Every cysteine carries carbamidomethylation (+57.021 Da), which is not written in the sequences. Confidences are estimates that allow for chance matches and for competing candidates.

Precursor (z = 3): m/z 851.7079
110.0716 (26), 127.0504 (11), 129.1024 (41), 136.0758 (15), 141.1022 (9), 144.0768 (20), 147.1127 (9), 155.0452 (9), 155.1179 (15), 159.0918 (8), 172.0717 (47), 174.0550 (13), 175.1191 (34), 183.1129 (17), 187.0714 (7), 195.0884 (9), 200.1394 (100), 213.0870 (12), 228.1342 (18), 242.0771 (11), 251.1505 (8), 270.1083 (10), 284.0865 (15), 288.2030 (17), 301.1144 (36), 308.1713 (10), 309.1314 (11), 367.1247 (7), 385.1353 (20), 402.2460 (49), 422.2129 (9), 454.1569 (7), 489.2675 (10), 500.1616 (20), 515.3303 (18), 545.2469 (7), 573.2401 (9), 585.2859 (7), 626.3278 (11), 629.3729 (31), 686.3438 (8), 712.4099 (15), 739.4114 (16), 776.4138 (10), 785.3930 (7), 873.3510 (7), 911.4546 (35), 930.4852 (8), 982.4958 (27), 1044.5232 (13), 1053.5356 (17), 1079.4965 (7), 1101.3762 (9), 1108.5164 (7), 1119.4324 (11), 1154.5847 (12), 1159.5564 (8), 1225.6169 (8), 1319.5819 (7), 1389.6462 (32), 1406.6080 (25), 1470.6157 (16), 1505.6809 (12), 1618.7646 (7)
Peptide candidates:
#1 NIPDGDDWGNEDATAAGDLHDQVK - high, 90%
Formula: C106H157N31O43 | Error: -1.3 ppm | Backbone bonds with an ion: 10 of 23 | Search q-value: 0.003 | Specificity: one end was not made by the enzyme
Marked peaks: 110.0716 is immonium H, 129.1024 is y1-18, 147.1127 is y1, 159.0918 is immonium W, 200.1394 is a2, 228.1342 is b2, 270.1083 is internal PDG, 301.1144 is internal GNE, 385.1353 is internal PDGD, 489.2675 is y4, 500.1616 is internal PDGDD, 626.3278 is y5, 739.4114 is y6, 911.4546 is y8, 982.4958 is y9, 1053.5356 is y10, 1154.5847 is y11, 1225.6169 is y12

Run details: Organisms in this study: Spodoptera frugiperda and Trichoplusia ni. Sample details: strain: Sf21; material: cells; extract: tryptic peptides, high pH reversed-phase prefractionated; method: MaxQuant Andromeda peak list, HCD FTMS. Proteins were cut into peptides with trypsin. Charge deconvolution was applied to those fragments whose charge was readable.